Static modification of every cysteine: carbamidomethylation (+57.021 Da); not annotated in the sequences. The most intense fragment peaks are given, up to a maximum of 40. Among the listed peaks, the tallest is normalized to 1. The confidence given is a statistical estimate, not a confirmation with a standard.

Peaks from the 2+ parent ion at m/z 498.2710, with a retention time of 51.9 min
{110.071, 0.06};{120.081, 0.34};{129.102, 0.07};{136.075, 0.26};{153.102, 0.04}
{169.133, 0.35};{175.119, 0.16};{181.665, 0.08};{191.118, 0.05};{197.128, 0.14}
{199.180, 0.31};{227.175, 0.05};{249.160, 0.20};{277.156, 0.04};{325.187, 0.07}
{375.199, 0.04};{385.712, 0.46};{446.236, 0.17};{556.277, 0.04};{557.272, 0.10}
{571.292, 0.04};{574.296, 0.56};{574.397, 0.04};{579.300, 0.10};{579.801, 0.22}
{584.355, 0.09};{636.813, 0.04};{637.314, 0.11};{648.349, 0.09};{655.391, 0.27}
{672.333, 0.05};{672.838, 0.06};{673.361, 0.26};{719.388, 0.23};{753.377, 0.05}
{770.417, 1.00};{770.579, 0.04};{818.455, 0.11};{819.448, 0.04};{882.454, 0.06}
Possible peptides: {"IYAGM(ox)GIVR": "high"}
Protein: ESX-2 secretion system protein EccA2 (eccA2, P9WPH7); Stretches of unproven order: G4-V8
Peak identities: y1 at 175.12 | y6 at 648.35 | y7 at 719.39 | y8 at 882.45 | b2 at 277.16 | y5-NH3 at 574.30 | y6-CH4SO at 584.36 | y7-CH4SO at 655.39 | y8-CH4SO at 818.46 | a2 at 249.16 | imm. Y at 136.08
Further peaks fit a co-eluting peptide: LIPVQAAER, charge 2, m/z 498.80; its peaks: b2 at 227.18 | y3 at 375.20 | y4 at 446.24 | y6 at 673.36 | y7 at 770.42

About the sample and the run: The biological material was derived from Mycobacterium tuberculosis H37Rv. Digested with trypsin. Acquired on Orbitrap Eclipse.